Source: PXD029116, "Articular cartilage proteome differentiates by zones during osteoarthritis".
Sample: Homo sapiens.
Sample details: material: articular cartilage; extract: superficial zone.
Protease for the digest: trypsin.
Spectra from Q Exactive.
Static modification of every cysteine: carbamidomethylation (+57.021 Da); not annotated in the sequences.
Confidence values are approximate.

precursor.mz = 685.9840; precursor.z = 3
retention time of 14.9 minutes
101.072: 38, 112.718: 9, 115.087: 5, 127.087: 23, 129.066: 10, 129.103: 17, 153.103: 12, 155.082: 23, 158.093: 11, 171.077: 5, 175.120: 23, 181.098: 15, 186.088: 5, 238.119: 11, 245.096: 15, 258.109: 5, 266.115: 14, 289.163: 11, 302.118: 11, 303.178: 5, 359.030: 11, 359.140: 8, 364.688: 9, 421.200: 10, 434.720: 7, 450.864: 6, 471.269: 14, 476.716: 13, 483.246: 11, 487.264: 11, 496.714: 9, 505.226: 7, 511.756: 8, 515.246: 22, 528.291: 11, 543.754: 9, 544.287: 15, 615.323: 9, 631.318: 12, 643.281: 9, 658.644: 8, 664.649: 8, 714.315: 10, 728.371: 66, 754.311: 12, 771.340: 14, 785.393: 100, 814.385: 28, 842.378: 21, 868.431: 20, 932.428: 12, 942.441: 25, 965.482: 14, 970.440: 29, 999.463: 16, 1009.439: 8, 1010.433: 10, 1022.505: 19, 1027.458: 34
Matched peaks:
175.120,y1 +R
303.178,y3 +GA
471.269,y5 +PA
528.291,y6 +G
615.323,y7 +S
728.371,y8 +P[+15.9949]
364.688,y8^2
785.393,y9 +G
932.428,y10 +M[+15.9949]
515.246,y11^2 +P
543.754,y12^2 +G
186.088,b2 +QG
643.281,b6
714.315,b7 +A
771.340,b8 +G
842.378,b9 +A
970.440,b10 +Q
1027.458,b11 +G
868.431,y10-CH4SO
965.482,y11-CH4SO
483.246,y11-CH4SO^2
1022.505,y12-CH4SO
511.756,y12-CH4SO^2
754.311,b8-NH3
476.716,b10-H2O^2
1009.439,b11-H2O
1010.433,b11-NH3
505.226,b11-H2O^2
101.072,a1
158.093,a2
814.385,a9
942.441,a10
999.463,a11
664.649,p-CH4SO^3
127.087,int GP-CO
129.066,int AG
155.082,int GP
171.077,int GP[+15.9949]
245.096,int PM[+15.9949]
258.109,int GEA
302.118,int GPM[+15.9949]
359.140,int GPM[+15.9949]G
Leading candidate: QGDRGEAGAQGPM[+15.9949]GP[+15.9949]SGPAGAR (confidence 0.40); else QGDRGEAGAQGPM[+15.9949]GPSGP[+15.9949]AGAR (confidence 0.25)
Same sequence; the site is what is uncertain.
Observed mass: 2054.930 Da